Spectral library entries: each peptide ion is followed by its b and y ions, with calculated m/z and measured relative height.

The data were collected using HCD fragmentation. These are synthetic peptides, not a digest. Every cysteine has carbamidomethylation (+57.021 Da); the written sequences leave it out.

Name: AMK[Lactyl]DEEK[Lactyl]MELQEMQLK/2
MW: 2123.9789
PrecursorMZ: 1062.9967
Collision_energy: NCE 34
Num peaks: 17
147.1128 919 y1
203.0849 215 b2
260.1969 933 y2
388.2554 432 y3
403.2010 999 b3
518.2279 260 b4
519.2960 685 y4
647.2705 153 b5
648.3385 674 y5
776.3131 166 b6
776.3971 536 y6
889.4811 518 y7
976.4292 107 b7
1018.5237 324 y8
1149.5642 595 y9
1349.6803 310 y10
1722.7925 112 y13

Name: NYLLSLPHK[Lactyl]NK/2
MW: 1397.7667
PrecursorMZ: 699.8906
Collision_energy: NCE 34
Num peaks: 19
147.1128 191 y1
261.1557 48 y2
278.1135 505 b2
348.1954 28 y5^2+
391.1976 599 b3
404.7374 7 y6^2+
448.2534 13 y7^2+
461.2718 200 y3
504.2816 30 b4
504.7955 31 y8^2+
561.3375 20 y9^2+
591.3137 16 b5
598.3307 118 y4
642.8691 7 y10^2+
695.3835 999 y5
808.4676 162 y6
895.4996 496 y7
1008.5837 470 y8
1121.6677 267 y9

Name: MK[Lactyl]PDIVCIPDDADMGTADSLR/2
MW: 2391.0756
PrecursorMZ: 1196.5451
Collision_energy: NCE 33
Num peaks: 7
175.1190 340 y1
288.2030 999 y2
332.1638 170 b2
375.2350 105 y3
850.4088 110 y8
1151.4998 85 y11
1363.5795 304 y13

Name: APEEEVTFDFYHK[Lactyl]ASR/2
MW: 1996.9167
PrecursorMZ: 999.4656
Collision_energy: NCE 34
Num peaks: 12
169.0972 358 b2
175.1190 999 y1
298.1397 216 b3
427.1823 229 b4
533.3042 212 y4
670.3631 217 y5
833.4265 161 y6
980.4948 362 y7
1095.5217 165 y8
1242.5902 231 y9
1343.6378 397 y10
1442.7063 151 y11

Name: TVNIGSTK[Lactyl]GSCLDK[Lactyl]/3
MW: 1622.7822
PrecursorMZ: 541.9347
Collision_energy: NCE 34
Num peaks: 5
110.0706 558 y1^2+
201.1234 999 b2
315.1663 789 b3
428.2504 496 b4
598.7768 182 y10^2+